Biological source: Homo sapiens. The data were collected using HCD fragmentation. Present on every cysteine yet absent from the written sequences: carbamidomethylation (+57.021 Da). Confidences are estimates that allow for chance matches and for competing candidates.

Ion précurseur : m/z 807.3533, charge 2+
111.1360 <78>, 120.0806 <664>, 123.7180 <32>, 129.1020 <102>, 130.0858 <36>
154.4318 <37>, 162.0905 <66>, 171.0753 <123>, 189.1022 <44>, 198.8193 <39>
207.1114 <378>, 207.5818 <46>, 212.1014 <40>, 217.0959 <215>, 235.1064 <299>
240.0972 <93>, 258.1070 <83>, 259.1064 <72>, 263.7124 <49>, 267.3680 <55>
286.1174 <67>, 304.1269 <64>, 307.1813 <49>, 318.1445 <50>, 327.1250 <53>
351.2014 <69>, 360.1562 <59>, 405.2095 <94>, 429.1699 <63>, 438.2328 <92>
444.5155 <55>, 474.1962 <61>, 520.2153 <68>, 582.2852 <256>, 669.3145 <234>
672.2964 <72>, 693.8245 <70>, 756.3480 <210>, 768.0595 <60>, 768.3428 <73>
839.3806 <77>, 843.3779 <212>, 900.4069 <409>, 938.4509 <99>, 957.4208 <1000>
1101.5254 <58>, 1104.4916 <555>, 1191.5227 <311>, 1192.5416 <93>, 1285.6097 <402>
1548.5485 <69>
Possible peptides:
- FSSTSFGGSSSGSSGFK: very high
Elemental formula: C69H100N18O27; Precursor mass error: -5.3 ppm; Intensity explained: 67%; Measured neutral mass: 1612.692 Da; Order not fixed by the main ion series: F1-S2, S3-T4, G12-S13, G15-K17
What each peak is: 351.2014 (y3) | 438.2328 (y4) | 582.2852 (y6) | 669.3145 (y7) | 756.3480 (y8) | 843.3779 (y9) | 900.4069 (y10) | 957.4208 (y11) | 1104.4916 (y12) | 1191.5227 (y13) | 235.1064 (b2) | 129.1020 (y1-H2O) | 130.0858 (y1-NH3) | 217.0959 (b2-H2O) | 304.1269 (b3-H2O) | 207.1114 (a2) | 120.0806 (imm(F))